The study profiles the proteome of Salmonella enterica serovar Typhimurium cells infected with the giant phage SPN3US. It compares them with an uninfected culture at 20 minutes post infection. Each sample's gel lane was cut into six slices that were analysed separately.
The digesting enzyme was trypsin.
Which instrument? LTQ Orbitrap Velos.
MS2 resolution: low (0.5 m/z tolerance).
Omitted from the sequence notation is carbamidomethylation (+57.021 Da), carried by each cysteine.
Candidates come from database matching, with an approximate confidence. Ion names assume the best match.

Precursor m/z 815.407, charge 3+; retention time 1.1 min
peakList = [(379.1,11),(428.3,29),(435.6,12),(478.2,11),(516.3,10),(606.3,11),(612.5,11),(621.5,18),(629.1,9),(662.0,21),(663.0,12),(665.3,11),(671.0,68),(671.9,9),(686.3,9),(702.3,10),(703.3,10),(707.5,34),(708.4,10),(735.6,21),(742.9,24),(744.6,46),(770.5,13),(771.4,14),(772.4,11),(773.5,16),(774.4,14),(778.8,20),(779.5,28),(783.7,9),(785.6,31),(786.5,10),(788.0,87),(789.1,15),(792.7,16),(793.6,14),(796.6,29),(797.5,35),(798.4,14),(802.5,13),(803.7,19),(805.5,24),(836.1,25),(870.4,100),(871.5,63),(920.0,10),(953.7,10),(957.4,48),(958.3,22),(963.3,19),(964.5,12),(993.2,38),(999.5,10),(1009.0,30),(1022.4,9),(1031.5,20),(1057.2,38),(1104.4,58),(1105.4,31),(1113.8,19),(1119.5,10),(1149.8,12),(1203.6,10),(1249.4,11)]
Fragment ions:
y7: 870.4
b14^2+: 788.0
b12^2+: 671.0
y9: 1104.4
y8: 957.4
b13^2+: 744.6
y17^2+: 993.2
y18^2+: 1057.2
y12^2+: 707.5
y9 isotope: 1105.4
y13^2+: 785.6
y14^2+: 836.1
y19^3+: 742.9
y8 isotope: 958.3
b12-H2O^2+: 662.0
b13-H2O^2+: 735.6
b9: 1031.5
y19^2+: 1113.8
b11^2+: 621.5
y6: 773.5
b20^2+: 1149.8
b11-H2O^2+: 612.5
b17^2+: 953.7
b9^2+: 516.3
b6: 703.3
y10: 1203.6
y5: 702.3
Possible sequences:
  SMIQNEATRPLVFSPAYYQTK, 99%
Calculated monoisotopic mass: 2443.2206 Da | Share of listed intensity explained: 58% | Bonds covered: 15 of 20 | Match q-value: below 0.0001 | Precursor neutral mass: 2443.199 Da